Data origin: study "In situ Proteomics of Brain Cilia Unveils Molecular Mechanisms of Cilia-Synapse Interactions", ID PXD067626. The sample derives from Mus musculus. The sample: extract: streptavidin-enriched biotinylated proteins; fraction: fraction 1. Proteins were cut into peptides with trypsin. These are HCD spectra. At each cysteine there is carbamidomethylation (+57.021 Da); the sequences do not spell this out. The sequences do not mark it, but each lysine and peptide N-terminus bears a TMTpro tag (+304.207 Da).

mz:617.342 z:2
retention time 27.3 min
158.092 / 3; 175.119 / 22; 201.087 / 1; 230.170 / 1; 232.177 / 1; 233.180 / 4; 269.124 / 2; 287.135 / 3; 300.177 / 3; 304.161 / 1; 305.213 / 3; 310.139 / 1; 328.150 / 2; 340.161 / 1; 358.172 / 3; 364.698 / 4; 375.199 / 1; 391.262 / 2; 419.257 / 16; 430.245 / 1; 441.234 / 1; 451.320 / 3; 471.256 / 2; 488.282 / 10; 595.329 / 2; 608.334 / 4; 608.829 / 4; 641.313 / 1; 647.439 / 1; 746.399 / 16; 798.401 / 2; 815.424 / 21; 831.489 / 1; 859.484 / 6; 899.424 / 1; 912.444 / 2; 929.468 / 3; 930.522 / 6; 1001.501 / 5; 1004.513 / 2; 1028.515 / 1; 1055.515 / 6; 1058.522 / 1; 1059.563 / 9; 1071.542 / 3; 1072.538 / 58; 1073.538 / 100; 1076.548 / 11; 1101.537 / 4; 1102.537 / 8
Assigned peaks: 175.119 [y1], 304.161 [y2], 375.199 [y3], 488.282 [y4], 815.424 [y7], 419.257 [b1], 746.399 [b4], 859.484 [b5], 930.522 [b6], 1059.563 [b7], 158.092 [y1-17], 287.135 [y2-17], 358.172 [y3-17], 471.256 [y4-17], 798.401 [y7-17], 391.262 [a1], 831.489 [a5], 608.334 [precursor-18^2], 608.829 [precursor-17^2], 310.139 [internal PTE-18], 328.150 [internal PTE], 441.234 [internal PTEL], 641.313 [internal PTELAE], 305.213 [intact tag]
Match: NPTELAER
P(correct): 99%
PTMs: only the fixed ones
Chemical formula: C46[13C]7H89N13[15N]2O18
Matched intensity: 37%
Bond coverage: 5 of 7
Organism: Mus musculus